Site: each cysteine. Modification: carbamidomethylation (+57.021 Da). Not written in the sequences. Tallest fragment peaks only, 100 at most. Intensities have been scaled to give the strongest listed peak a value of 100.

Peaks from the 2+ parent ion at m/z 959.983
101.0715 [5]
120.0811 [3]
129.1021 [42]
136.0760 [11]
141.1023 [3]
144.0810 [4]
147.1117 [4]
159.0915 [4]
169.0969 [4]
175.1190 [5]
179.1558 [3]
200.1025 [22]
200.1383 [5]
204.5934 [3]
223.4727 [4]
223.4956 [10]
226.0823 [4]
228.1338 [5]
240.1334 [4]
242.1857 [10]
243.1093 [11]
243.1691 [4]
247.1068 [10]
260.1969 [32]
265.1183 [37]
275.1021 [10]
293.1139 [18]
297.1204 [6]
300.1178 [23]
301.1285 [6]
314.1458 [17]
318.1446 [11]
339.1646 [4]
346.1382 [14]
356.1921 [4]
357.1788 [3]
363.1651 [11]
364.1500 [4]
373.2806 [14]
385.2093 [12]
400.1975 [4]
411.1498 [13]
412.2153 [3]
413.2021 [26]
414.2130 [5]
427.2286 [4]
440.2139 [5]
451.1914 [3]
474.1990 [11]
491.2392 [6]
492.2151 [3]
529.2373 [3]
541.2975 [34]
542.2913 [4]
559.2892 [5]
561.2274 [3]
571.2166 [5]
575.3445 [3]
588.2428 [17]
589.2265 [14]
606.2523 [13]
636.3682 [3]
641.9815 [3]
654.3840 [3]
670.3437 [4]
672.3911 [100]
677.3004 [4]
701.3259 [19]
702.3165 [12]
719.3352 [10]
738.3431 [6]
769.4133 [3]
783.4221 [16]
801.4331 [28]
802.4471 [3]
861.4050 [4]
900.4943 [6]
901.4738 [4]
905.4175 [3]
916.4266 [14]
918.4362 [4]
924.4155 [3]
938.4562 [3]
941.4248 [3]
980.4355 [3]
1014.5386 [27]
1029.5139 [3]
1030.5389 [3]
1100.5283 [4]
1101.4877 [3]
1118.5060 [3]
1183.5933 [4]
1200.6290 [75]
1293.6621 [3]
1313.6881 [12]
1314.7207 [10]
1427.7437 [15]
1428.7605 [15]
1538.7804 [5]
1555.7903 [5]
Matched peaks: {"y_2 +KI": 260.1969, "y_3 +L": 373.2806, "y_5 +SD": 575.3445, "y_6 +P": 672.3911, "y_7 +E": 801.4331, "y_8 +V": 900.4943, "y_9 +N": 1014.5386, "y_10 +W": 1200.6290, "y_11 +I": 1313.6881, "y_12 +N": 1427.7437, "y_13 +Q": 1555.7903, "b_2 +EY": 293.1139, "b_3 +A": 364.1500, "b_4 +Q": 492.2151, "b_5 +N": 606.2523, "b_6 +I": 719.3352, "b_7 +W": 905.4175, "b_9 +NV": 1118.5060, "y_2-H2O": 242.1857, "y_2-NH3": 243.1691, "y_6-H2O": 654.3840, "y_7-H2O": 783.4221, "y_10-NH3": 1183.5933, "y_13-NH3": 1538.7804, "y_13-H2O 2+": 769.4133, "b_2-H2O": 275.1021, "b_3-H2O": 346.1382, "b_4-H2O": 474.1990, "b_5-H2O": 588.2428, "b_5-NH3": 589.2265, "b_6-H2O": 701.3259, "b_6-NH3": 702.3165, "b_9-H2O": 1100.5283, "b_9-NH3": 1101.4877, "a_2": 265.1183, "int AQ": 200.1025, "int NI-CO": 200.1383, "int NI": 228.1338, "int QN": 243.1093, "int PSD": 300.1178, "int WN": 301.1285, "int AQN": 314.1458, "int QNI": 356.1921, "int YAQ": 363.1651, "int WNV": 400.1975, "int VEPS": 413.2021, "int NIW": 414.2130, "int AQNI": 427.2286, "int NVEP": 440.2139, "int WNVE": 529.2373, "int PSDLK": 541.2975, "Q immonium": 101.0715, "Y immonium": 136.0760, "W immonium": 159.0915}
Best candidate: EYAQNIWNVEPSDLKI
Probability: 99%
Modified residues: none
Elemental formula: C87H131N21O28
From protein: Glycogen phosphorylase, liver form (PYGL, P06737)
Organism: Homo sapiens
Residues the ladder does not order: E1-Y2, S12-D13, K15-I16

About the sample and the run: The sample under study is from Homo sapiens. Peptides were fragmented with HCD.